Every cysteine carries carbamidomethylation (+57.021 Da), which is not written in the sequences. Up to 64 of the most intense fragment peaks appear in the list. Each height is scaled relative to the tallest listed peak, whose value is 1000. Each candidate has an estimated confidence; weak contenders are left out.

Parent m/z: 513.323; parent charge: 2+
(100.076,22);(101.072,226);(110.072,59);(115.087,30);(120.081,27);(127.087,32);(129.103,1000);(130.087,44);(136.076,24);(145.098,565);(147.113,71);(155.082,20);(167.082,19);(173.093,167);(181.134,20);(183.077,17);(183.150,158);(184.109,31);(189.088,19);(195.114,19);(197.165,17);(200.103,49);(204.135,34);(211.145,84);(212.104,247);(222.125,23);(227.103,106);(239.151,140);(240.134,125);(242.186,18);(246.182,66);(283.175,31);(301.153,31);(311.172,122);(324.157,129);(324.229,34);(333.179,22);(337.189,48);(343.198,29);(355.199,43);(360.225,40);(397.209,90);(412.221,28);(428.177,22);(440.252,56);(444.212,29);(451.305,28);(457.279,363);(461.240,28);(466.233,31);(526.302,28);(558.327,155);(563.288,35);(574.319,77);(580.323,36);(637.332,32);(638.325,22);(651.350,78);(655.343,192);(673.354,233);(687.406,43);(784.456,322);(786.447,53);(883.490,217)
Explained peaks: 101.072 immonium Q, 129.103 y1-H2O+, 130.087 y1-NH3+, 147.113 y1+, 204.135 y2+, 242.186 b2+, 333.179 y3+, 444.212 y4-NH3+, 461.240 y4+, 574.319 y5+, 687.406 y6+, 784.456 y7+
Sequence: IKPLLQEGK [90%]
Mods: none
Calculated mass: 1024.6281 Da
Share of listed intensity explained: 31%
Cleavages seen: 7 of 8
Protein: Ribosome-binding ATPase YchF (ychF, A0A7H8VQD1)
Residues: 171-179
Observed mass: 1024.631 Da
Order not shown by the fragments: I1-K2
Probable second peptide in the scan: TAQKPEPIDTPNVK (3+), giving 173.093 b2+, 246.182 y2+, 301.153 b3+, 360.225 y3+, 457.279 y4+, 526.302 b5+, 558.327 y5+, 655.343 b6+, 673.354 y6+, 883.490 y8+

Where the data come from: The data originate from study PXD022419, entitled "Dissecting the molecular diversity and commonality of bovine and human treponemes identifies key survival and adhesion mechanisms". Sample conditions: material: cell pellet. Proteins were digested with trypsin. Measured on Q Exactive.